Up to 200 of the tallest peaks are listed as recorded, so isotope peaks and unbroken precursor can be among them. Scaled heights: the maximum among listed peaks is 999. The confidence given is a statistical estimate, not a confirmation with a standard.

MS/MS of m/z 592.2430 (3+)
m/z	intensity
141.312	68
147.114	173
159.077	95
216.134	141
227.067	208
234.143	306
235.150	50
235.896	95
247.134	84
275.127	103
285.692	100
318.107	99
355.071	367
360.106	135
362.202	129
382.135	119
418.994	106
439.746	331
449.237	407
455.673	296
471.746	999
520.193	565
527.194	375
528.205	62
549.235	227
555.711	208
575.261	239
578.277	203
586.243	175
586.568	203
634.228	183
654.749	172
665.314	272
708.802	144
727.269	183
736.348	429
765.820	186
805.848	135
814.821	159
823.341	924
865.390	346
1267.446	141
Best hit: [+42.0106]-SDDEHHFEASESGASK, 0.99
Mods: acetylation on the N-terminus
Elemental formula: C72H103N21O32
Precursor mass error: -0.4 ppm
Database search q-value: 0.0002
Measured neutral mass: 1773.707 Da
Residues the ladder does not order: E4-H5, G13-A14
Ion assignments: 147.114 [y(1)+], 234.143 [y(2)+], 362.202 [y(4)+], 449.237 [y(5)+], 578.277 [y(6)+], 665.314 [y(7)+], 736.348 [y(8)+], 865.390 [y(9)+], 575.261 [y(11)++], 765.820 [y(14)++], 823.341 [y(15)++], 360.106 [b(3)+], 382.135 [b(6)++], 455.673 [b(7)++], 520.193 [b(8)++], 555.711 [b(9)++], 814.821 [b(15)++], 216.134 [y(2)-H2O+], 227.067 [b(2)-H2O+], 654.749 [b(11)-H2O++], 586.243 [precursor-H2O+++], 586.568 [precursor-NH3+++], 159.077 [internal AS], 275.127 [internal HH]

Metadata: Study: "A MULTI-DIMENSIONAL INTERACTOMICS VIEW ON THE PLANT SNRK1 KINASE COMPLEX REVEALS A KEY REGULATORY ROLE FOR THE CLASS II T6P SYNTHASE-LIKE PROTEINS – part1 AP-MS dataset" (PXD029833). Sample from Arabidopsis thaliana. Cleaved with trypsin.